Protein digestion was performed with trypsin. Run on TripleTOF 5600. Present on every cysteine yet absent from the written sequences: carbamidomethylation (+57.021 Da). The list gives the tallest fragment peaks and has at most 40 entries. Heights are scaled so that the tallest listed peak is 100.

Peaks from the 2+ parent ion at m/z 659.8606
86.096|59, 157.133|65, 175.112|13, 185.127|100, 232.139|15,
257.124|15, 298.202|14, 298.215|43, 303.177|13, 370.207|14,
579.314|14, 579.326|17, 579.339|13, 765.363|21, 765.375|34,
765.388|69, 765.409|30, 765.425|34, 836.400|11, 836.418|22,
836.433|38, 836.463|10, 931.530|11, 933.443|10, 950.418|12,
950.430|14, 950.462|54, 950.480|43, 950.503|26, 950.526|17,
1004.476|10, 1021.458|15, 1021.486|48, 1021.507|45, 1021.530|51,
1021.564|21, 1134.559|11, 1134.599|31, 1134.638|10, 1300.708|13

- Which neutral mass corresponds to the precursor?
  Neutral mass: 1317.707 Da; formula: (m/z − 1.00728) × 2.

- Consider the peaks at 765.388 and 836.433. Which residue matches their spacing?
  The gap equals 71.045 and corresponds to alanine (A), which has a residue mass of 71.037.

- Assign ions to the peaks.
  86.096 → imm. L/I
157.133 → a(2)
185.127 → b(2)
232.139 → y(2)
257.124 → int ANA
298.215 → b(3)
303.177 → y(3)
370.207 → int LANA
579.326 → y(5)
765.388 → y(7)
836.433 → y(8)
933.443 → y(9)-NH3
950.462 → y(9)
1004.476 → y(10)-NH3
1021.507 → y(10)
1134.599 → y(11)

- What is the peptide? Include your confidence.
  ALLANAGEYLAGR (confident, 99%)

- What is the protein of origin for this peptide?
  Phosphoenolpyruvate-protein phosphotransferase (SGL43_04485, A0ABM9H1G5), residues 111 to 123 (not unique: other genes encoding it, 1).

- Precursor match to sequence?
  The deviation from the calculated m/z of 659.8593 is +1.9 ppm.

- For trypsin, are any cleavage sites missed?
  No.